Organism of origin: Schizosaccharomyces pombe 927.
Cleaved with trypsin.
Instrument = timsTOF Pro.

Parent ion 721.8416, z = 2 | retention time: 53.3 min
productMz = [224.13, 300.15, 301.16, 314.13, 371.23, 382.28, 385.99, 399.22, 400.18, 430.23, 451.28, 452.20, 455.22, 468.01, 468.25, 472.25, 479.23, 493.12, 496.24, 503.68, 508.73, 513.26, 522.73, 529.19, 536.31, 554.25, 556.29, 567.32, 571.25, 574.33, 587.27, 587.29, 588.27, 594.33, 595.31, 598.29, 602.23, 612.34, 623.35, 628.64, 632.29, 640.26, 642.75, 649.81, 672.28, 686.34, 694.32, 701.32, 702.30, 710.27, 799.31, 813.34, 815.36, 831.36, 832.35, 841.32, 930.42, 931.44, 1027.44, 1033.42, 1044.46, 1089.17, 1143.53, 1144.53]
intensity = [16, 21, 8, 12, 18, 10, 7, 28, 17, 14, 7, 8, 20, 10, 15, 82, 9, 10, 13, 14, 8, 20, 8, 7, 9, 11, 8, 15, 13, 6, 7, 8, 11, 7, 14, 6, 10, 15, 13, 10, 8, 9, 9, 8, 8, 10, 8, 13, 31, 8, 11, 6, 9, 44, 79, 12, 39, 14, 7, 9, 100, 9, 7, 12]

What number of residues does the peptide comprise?
It has 13 residues.

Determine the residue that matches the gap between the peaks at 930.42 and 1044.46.
Subtraction gives 114.04, which matches the residue mass of asparagine (N) (114.04).

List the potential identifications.
1. LDAVNVEDDPEAR (near certain, 99%)

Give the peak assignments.
b3 (300.15), a4 (371.23), b4 (399.22), internal-DAVN (400.18), y4-NH3 (455.22), y4 (472.25), b5-NH3 (496.24), b5 (513.26), y9^2+ (522.73), y5 (587.27), b6-H2O (594.33), b6-NH3 (595.31), b6 (612.34), y6 (702.30), y7-H2O (813.34), y7 (831.36), y8 (930.42), y9-NH3 (1027.44), y9 (1044.46), y10 (1143.53)

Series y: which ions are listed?
y4, y5, y6, y7, y8, y9 and y10.

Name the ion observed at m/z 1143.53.
m/z 1143.53 is assigned as y10, that is, the last 10 residues (VNVEDDPEAR), charge 1+.

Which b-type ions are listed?
b3, b4, b5 and b6.